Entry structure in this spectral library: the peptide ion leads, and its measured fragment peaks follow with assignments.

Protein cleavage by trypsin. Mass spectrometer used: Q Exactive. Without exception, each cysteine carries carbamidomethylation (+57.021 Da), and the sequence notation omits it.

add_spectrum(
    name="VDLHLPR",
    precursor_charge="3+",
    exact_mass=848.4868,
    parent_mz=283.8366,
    masses=[70.065, 72.081, 83.060, 84.081, 86.097, 88.039, 89.060, 100.112, 110.071, 112.087, 133.087, 138.067, 141.102, 169.097, 175.119, 201.123, 209.972, 209.993, 223.156, 234.125, 251.151, 255.146, 261.661, 267.181, 272.172, 318.204, 348.167, 366.177, 375.716, 385.257, 522.316],
    heights=[7, 100, 1, 1, 19, 3, 5, 4, 37, 1, 4, 1, 1, 1, 16, 22, 1, 1, 8, 2, 13, 5, 27, 1, 26, 2, 4, 6, 3, 23, 10],
    assignment=["imm. P", "imm. V", "", "", "imm. L/I", "imm. D", "", "", "imm. H", "imm. R-NH3", "", "", "", "", "y_1", "", "", "", "internal-LH-CO", "", "internal-LH", "y_2-NH3", "y_4^2", "", "y_2", "y_5^2", "", "internal-DLH", "y_6^2", "y_3", "y_4"]
)
Posterior probability: 99%

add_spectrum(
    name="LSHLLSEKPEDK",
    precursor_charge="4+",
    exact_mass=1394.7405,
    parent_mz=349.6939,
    masses=[102.055, 110.072, 115.087, 116.071, 120.081, 129.102, 130.087, 136.076, 138.092, 143.118, 147.113, 152.082, 166.062, 167.094, 175.119, 179.093, 189.088, 195.088, 197.104, 199.108, 199.181, 208.072, 225.098, 225.122, 227.104, 227.177, 240.135, 244.131, 244.622, 251.151, 262.140, 272.173, 320.173, 338.182, 342.131, 360.142, 373.173, 385.258, 416.708, 423.273, 451.267, 470.229, 488.237, 520.286, 616.330, 832.405],
    heights=[12, 39, 2, 3, 13, 100, 18, 6, 8, 2, 15, 2, 3, 2, 19, 2, 3, 6, 10, 3, 9, 8, 45, 3, 8, 3, 8, 2, 6, 8, 25, 6, 6, 37, 9, 3, 8, 6, 3, 3, 3, 6, 39, 3, 3, 7],
    assignment=["imm. E", "imm. H", "", "", "", "y_1-H2O", "y_1-NH3", "", "", "", "y_1", "", "", "", "", "", "", "", "internal-SH-CO", "internal-PE-CO", "internal-LL-CO", "", "internal-SH", "", "internal-PE", "internal-LL", "", "y_2-H2O", "y_4^2", "internal-HL", "y_2", "", "b_3-H2O", "b_3", "internal-PED", "", "y_3-H2O", "", "y_7^2", "a_4", "b_4", "y_4-H2O", "y_4", "", "y_5", "y_7"]
)
Posterior probability: 99%

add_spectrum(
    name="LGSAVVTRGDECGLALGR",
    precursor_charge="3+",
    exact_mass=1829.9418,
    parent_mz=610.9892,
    masses=[127.086, 129.103, 131.082, 136.076, 143.118, 158.092, 159.077, 171.113, 175.119, 198.088, 201.123, 212.139, 213.124, 215.114, 232.140, 240.135, 242.150, 258.144, 283.178, 287.172, 301.190, 311.172, 345.226, 400.253, 416.263, 540.254, 583.393, 586.367, 628.343, 652.825, 702.358, 746.398, 751.892, 787.411, 830.926, 849.376, 850.412, 859.436, 875.447, 1047.484, 1051.457],
    heights=[6, 29, 10, 8, 45, 7, 8, 75, 30, 31, 7, 8, 8, 8, 17, 41, 9, 32, 18, 7, 7, 21, 16, 8, 35, 12, 23, 29, 8, 32, 100, 20, 62, 28, 47, 9, 8, 87, 29, 24, 18],
    assignment=["", "", "internal-SA-CO", "", "a_2", "y_1-NH3", "internal-SA", "b_2", "y_1", "", "internal-VT", "", "", "y_2-NH3", "y_2", "b_3-H2O", "internal-GLA", "b_3", "", "", "", "b_4-H2O", "y_3", "", "y_4", "", "", "y_6", "", "y_12^2", "y_13^2", "y_7", "y_14^2", "y_15^2", "y_16^2", "", "", "y_17^2", "y_8", "y_10", ""]
)
Posterior probability: 99%